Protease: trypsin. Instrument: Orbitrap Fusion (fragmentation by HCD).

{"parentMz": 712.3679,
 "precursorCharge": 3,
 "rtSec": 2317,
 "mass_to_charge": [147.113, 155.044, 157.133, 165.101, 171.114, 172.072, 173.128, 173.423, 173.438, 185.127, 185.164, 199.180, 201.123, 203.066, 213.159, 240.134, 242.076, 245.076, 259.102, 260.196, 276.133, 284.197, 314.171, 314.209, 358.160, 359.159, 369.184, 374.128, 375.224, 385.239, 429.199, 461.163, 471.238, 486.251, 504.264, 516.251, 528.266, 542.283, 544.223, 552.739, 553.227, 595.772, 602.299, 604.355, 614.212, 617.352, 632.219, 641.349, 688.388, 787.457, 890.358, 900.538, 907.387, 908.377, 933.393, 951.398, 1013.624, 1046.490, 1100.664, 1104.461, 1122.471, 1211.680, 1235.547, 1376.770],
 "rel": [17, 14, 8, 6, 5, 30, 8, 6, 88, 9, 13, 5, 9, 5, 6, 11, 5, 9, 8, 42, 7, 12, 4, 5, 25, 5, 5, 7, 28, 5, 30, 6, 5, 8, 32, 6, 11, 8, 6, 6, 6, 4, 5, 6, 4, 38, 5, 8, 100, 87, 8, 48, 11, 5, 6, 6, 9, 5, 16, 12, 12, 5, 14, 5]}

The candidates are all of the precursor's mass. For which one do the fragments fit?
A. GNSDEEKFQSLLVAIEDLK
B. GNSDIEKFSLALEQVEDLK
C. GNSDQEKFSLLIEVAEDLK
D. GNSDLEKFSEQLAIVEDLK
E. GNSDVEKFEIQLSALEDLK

It is A, GNSDEEKFQSLLVAIEDLK. Count of matched b and y ions: 17 for A, 7 for B, 8 for C, 10 for D and 9 for E.

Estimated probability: 0.99
Matched peaks: 147.11: y1+, 155.04: b2-NH3+, 157.13: int AI-CO, 171.11: int VA, 172.07: b2+, 173.13: int SL-CO, 185.13: int AI, 185.16: int LV-CO, 201.12: int SL, 203.07: int SD, 213.16: int LV, 242.08: b3-NH3+, 245.08: int DE, 259.10: b3+, 260.20: y2+, 276.13: int FQ, 284.20: int LVA, 314.17: int AIE, 314.21: int SLL, 358.16: int IED, 374.13: b4+, 375.22: y3+, 429.20: int AIED, 486.25: y4-H2O+, 504.26: y4+, 552.74: b10-H2O++, 553.23: b10-NH3++, 614.21: b6-H2O+, 617.35: y5+, 632.22: b6+, 688.39: y6+, 787.46: y7+, 890.36: b8-NH3+, 900.54: y8+, 907.39: b8+, 1013.62: y9+, 1100.66: y10+, 1104.46: b10-H2O+, 1122.47: b10+, 1211.68: y11-NH3+, 1235.55: b11+